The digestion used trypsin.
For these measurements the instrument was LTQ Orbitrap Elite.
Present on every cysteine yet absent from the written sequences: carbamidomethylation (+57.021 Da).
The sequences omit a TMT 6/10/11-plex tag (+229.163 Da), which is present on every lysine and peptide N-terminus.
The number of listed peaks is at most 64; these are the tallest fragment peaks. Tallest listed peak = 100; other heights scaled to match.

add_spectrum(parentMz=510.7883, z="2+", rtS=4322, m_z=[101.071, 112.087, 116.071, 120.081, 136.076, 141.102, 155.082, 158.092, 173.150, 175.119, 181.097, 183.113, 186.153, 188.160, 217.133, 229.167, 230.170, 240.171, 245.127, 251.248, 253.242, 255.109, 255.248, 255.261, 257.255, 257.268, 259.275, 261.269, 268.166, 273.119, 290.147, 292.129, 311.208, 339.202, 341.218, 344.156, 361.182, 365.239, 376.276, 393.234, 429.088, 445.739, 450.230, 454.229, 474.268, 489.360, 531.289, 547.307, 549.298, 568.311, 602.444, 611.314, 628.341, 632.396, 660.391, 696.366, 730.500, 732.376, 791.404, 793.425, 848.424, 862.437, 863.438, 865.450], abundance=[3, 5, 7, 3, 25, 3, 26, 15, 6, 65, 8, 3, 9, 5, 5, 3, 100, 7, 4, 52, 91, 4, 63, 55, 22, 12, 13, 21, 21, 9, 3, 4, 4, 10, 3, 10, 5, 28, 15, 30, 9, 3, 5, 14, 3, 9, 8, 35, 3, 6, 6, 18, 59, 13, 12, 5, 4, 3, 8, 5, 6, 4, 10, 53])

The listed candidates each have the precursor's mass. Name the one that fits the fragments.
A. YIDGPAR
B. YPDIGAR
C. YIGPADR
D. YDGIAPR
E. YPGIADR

Choice E (YPGIADR). How many b and y ions does each candidate match? 3 for A, 4 for B, 6 for C, 3 for D and 9 for E.

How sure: 0.99
Labelled peaks:
  112.09 immonium R-NH3
  136.08 immonium Y
  158.09 y1-NH3
  175.12 y1
  230.17 intact tag
  268.17 internal PGI
  273.12 y2-NH3
  290.15 y2
  339.20 internal PGIA
  344.16 y3-NH3
  361.18 y3
  365.24 a1
  393.23 b1
  454.23 internal PGIAD
  474.27 y4
  531.29 y5
  547.31 b3
  611.31 y6-NH3
  628.34 y6
  632.40 a4
  660.39 b4